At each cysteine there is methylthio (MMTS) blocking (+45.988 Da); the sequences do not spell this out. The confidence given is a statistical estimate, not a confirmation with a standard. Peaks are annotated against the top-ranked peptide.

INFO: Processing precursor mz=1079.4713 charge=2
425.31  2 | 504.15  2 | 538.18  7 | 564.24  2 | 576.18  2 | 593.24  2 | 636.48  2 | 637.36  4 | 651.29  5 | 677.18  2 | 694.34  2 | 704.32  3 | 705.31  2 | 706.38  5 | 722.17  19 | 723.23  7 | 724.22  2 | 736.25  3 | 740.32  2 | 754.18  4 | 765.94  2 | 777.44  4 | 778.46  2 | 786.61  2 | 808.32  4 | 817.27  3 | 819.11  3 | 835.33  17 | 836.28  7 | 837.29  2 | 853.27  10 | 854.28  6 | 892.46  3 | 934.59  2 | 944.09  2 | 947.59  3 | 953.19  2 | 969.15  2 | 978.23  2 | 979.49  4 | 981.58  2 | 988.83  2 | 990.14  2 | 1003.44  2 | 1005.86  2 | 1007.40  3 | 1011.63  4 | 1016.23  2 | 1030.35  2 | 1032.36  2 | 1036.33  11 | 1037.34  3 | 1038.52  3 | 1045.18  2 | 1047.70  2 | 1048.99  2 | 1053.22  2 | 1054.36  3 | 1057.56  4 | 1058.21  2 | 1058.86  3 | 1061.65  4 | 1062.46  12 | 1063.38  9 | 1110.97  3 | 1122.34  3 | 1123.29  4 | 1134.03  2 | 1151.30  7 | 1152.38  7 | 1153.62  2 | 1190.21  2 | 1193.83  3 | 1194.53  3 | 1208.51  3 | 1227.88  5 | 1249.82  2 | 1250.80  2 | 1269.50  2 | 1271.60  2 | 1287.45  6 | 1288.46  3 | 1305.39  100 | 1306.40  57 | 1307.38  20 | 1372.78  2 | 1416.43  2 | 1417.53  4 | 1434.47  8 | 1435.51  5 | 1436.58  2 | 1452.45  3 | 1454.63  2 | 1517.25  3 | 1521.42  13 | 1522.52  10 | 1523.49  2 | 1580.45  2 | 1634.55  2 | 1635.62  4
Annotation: 777.44 is y9; 892.46 is y10; 1036.33 is y12; 1208.51 is y14; 1305.39 is y15; 1521.42 is y17; 853.27 is b8; 1007.40 is b10; 1122.34 is b11; 1452.45 is b15; 1580.45 is b17; 1287.45 is y15-18; 1416.43 is y16-18; 1417.53 is y16-17; 835.33 is b8-18; 778.46 is y9 M+1; 836.28 is b8-18 M+1; 854.28 is b8 M+1; 1037.34 is y12 M+1; 1306.40 is y15 M+1; 1522.52 is y17 M+1
Suggested sequence: VGCFALSEPGN[+0.9840]GSDAGAASTTAK
Probability correct: 0.98
Modified residues: deamidation on N11
Backbone bonds with an ion: 9 of 22
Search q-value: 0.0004
From protein: Short-chain specific acyl-CoA dehydrogenase, mitochondrial (BEMITA_LOCUS4848, A0A9P0A3M2)
Residues: 146-168
Precursor neutral mass: 2156.928 Da

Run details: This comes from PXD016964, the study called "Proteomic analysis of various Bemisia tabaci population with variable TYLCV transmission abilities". The sample derives from Bemisia tabaci. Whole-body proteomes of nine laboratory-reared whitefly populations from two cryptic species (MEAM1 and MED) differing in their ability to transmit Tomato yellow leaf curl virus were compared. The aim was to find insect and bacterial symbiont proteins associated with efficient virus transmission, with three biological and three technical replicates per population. Recorded for this sample: material: whole adult insects; medium: cotton seedlings. Proteins were subjected to digestion with trypsin. Instrument used: LTQ Orbitrap Velos. Low-resolution MS/MS; allow 0.5 m/z on fragment masses.